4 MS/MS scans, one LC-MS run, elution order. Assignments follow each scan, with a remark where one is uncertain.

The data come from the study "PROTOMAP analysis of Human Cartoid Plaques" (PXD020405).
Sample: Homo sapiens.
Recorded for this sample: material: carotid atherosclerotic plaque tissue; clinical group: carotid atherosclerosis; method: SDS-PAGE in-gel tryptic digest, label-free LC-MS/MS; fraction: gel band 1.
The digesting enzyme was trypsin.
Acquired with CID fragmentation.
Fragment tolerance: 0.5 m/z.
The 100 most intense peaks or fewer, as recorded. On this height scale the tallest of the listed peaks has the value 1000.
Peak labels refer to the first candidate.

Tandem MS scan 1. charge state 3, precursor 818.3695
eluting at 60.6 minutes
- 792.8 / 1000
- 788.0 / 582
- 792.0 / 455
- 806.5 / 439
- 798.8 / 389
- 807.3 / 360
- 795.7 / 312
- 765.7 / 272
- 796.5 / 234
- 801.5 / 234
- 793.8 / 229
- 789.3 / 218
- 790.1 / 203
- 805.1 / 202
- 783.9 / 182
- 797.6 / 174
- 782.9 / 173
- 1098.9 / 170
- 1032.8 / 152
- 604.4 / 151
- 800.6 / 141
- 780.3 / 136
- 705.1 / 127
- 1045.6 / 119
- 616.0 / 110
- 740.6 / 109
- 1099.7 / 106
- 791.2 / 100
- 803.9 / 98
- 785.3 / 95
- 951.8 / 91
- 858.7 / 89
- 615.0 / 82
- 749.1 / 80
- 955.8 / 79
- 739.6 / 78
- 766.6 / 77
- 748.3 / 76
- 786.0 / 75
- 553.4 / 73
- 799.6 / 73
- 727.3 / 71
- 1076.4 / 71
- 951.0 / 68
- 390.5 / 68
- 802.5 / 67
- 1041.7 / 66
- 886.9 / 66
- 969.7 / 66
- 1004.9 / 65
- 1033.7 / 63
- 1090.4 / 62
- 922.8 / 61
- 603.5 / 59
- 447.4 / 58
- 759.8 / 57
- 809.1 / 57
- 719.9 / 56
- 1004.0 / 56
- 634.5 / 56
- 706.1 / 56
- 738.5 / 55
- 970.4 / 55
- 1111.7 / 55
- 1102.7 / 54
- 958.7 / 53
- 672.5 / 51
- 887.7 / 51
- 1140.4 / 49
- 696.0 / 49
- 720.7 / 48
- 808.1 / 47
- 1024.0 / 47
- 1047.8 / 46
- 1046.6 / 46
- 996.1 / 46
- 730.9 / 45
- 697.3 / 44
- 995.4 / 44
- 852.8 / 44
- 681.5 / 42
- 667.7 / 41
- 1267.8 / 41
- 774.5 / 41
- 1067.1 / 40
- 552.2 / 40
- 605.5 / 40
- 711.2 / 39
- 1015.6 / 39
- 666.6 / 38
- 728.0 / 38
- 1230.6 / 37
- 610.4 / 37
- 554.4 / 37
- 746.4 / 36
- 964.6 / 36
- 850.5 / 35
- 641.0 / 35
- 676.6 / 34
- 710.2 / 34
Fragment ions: nothing assigned
Match: no confident match
Neutral mass: 2452.087 Da

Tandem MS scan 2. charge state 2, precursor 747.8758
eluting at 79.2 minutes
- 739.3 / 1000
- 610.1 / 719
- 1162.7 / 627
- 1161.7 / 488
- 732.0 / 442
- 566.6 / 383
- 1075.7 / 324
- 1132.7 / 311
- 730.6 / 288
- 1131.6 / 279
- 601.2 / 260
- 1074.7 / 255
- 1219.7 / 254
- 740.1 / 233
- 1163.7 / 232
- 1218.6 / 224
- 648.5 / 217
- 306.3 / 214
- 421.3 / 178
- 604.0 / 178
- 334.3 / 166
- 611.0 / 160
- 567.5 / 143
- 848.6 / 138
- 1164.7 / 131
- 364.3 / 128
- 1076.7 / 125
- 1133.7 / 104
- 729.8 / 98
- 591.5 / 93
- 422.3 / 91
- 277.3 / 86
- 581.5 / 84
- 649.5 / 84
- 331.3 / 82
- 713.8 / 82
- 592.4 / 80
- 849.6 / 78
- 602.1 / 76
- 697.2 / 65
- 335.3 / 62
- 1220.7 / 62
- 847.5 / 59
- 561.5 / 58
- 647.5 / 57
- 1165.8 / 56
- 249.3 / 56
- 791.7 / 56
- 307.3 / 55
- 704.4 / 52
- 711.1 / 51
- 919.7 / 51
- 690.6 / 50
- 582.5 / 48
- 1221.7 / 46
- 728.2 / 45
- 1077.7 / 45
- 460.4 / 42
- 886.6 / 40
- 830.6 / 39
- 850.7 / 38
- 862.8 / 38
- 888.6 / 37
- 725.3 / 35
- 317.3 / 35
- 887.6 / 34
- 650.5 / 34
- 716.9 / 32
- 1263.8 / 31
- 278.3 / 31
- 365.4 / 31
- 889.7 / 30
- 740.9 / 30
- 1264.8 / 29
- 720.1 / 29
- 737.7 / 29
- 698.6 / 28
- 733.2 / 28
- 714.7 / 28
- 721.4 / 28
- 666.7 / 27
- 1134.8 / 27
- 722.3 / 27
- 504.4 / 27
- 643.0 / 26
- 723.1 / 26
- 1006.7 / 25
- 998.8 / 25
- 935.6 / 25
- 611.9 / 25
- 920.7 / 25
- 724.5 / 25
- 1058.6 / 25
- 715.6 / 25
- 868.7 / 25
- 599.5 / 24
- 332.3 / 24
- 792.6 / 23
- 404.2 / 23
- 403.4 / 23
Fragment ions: nothing assigned
Match: unknown
Neutral mass: 1493.737 Da

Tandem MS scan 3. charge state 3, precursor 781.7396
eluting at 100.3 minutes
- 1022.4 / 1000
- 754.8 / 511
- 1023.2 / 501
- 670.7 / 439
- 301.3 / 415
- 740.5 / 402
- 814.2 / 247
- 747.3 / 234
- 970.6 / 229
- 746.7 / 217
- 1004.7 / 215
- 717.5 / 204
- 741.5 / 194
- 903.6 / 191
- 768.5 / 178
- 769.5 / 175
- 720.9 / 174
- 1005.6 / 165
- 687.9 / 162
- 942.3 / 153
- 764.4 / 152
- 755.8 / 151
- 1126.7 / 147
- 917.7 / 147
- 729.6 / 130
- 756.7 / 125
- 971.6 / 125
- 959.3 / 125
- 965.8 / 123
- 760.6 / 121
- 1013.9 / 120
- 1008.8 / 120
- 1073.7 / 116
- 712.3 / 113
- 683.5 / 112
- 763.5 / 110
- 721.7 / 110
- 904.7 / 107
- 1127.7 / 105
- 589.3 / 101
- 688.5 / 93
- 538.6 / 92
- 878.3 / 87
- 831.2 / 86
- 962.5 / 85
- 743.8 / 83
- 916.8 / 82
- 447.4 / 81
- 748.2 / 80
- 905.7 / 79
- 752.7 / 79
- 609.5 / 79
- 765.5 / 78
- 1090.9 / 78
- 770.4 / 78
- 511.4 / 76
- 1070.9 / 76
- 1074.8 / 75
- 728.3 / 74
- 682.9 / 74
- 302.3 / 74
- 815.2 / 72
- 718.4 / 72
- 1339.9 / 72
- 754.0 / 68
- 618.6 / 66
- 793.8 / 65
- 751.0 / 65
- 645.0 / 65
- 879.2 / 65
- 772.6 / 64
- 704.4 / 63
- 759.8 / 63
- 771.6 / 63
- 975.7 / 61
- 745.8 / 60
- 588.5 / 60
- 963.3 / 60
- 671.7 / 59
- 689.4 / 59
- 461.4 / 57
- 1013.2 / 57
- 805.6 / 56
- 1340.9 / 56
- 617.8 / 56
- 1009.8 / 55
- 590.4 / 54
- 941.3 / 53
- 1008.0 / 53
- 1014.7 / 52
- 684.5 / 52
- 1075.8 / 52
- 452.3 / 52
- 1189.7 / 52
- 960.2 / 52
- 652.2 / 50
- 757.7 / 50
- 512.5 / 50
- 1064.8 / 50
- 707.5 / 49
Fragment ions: nothing assigned
Match: none found
Neutral mass: 2342.197 Da

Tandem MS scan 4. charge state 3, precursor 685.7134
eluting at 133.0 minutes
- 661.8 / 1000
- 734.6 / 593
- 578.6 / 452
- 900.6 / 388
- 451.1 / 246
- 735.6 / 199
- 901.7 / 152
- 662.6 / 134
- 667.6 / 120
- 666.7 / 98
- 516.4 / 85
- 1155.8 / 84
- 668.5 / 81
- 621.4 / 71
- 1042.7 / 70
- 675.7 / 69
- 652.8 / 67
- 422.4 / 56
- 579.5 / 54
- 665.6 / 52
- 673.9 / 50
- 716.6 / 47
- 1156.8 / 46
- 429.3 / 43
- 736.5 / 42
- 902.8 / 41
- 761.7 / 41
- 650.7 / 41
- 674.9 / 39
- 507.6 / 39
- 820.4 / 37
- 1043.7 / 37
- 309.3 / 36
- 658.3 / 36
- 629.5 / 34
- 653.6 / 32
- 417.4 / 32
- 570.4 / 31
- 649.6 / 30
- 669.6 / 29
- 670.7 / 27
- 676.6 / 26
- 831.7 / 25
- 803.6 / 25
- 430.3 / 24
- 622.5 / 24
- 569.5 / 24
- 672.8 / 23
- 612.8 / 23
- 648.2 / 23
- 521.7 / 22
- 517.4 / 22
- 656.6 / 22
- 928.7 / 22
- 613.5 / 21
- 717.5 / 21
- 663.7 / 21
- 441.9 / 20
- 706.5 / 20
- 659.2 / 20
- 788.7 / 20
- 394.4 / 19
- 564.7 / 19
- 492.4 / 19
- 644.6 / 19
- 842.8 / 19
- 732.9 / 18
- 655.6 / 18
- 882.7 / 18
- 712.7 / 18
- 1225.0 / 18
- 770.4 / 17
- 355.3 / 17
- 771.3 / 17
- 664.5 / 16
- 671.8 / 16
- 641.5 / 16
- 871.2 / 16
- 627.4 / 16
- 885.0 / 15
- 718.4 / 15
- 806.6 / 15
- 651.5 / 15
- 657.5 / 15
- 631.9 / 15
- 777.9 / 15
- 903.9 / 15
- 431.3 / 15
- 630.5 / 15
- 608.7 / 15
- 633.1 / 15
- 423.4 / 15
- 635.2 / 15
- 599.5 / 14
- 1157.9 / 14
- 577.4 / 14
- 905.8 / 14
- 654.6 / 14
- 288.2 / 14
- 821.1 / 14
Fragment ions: 417.4 is y3 +ELR; 516.4 is y4 +V; 629.5 is y5 +L; 803.6 is y7 +SS; 900.6 is y8 +P; 451.1 is y8++; 507.6 is y9++ +L; 661.8 is y12++ +PPN; 621.4 is b5; 734.6 is b6 +I; 928.7 is b8 +PP; 1042.7 is b9 +N; 1155.8 is b10 +L; 578.6 is b10++; 517.4 is y4 iso1; 622.5 is b5 iso1; 630.5 is y5 iso1; 735.6 is b6 iso1; 901.7 is y8 iso1; 1043.7 is b9 iso1; 1156.8 is b10 iso1
Match: [Formyl]-NHLVEIPPNLPSSLVELR
Estimated confidence: likely, 80%
Could also be: something unlisted, unlikely, 20%
Neutral mass: 2054.118 Da